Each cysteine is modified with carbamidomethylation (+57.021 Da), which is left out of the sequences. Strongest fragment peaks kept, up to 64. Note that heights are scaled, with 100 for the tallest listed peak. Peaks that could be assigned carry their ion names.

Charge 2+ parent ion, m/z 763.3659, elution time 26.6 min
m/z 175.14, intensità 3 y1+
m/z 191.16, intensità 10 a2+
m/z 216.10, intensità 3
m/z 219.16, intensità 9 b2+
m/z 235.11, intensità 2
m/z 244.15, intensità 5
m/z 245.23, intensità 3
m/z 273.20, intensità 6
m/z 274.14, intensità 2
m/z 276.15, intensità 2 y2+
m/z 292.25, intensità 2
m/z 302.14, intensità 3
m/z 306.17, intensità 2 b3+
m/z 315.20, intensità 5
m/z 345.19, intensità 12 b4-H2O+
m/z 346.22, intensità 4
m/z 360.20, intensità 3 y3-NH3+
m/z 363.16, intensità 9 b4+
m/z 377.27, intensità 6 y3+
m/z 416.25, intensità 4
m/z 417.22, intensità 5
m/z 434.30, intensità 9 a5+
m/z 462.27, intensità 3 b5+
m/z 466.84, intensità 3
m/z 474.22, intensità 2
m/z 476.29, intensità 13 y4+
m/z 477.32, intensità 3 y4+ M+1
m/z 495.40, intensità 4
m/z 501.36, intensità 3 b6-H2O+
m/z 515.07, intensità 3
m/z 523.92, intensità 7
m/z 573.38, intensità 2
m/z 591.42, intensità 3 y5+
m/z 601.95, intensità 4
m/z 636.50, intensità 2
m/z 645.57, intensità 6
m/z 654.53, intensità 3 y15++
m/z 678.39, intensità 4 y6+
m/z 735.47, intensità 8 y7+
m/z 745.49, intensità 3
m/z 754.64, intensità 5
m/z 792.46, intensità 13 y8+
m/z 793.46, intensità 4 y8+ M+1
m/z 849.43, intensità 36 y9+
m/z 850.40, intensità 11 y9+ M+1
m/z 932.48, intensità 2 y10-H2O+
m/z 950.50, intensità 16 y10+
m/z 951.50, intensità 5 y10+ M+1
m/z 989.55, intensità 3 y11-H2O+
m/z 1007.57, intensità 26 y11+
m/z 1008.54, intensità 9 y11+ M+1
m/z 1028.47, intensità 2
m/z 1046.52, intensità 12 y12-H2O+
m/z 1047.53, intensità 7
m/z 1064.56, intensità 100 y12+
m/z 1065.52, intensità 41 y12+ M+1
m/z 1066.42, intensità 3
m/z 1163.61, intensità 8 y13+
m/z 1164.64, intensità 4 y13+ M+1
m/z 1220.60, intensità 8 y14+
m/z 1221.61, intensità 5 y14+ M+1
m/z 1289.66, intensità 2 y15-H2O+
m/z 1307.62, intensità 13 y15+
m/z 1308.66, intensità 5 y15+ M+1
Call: AFSGVGGTGGGSDVTTR, firm
Modifications: none | Monoisotopic mass: 1524.7168 Da | Precursor error: +0.3 ppm | Matched intensity: 82% | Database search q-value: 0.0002 | Precursor neutral mass: 1524.717 Da

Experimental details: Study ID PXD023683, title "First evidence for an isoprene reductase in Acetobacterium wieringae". Recorded for this sample: organism: enrichment culture (Acetobacterium wieringae and Comamonas sp.); material: cells; medium: H2/bicarbonate minimal medium; treatment: isoprene; time: 10 days. Peptides were generated by digestion with trypsin. Spectra were recorded on Orbitrap Fusion Lumos using HCD fragmentation. Fragment tolerance: 0.5 m/z.